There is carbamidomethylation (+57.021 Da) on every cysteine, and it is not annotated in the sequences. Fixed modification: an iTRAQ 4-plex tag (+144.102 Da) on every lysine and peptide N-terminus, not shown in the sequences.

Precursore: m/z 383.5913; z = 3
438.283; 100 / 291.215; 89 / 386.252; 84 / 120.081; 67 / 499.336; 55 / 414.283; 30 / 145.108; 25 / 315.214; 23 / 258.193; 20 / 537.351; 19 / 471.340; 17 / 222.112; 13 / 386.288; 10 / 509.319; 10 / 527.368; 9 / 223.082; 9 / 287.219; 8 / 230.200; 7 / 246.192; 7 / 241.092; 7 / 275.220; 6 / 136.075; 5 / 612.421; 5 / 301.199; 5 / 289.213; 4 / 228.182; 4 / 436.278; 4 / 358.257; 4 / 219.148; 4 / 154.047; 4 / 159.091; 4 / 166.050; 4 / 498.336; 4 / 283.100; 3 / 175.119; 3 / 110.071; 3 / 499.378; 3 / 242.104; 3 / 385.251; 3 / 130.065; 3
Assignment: IQLLVFK - 0.98
Modified residues: only the fixed ones
Chemical formula: C51[13C]6H97N11[15N]2O11
Precursor error: -4.5 ppm
Share of listed intensity explained: 72%
Cleavages seen: 6 of 6
Source protein: Eukaryotic translation initiation factor 3 subunit L (Eif3l, Q8QZY1)
Measured neutral mass: 1147.752 Da
Order not shown by the fragments: none
Matched peaks: y2 = 438.283, y1 = 291.215, b2 = 386.252, imm F = 120.081, b3 = 499.336, tag ion = 145.108, b1 = 258.193, y3 = 537.351, a3 = 471.340, a1 = 230.200, b4 = 612.421, a2 = 358.257

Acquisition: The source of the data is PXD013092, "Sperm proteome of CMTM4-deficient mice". The sample was taken from Mus musculus. Conditions of this sample: material: sperm; itraq mix: Cmtm4 knockout and wild type. Protease: trypsin. Mass spectrometer: Q Exactive.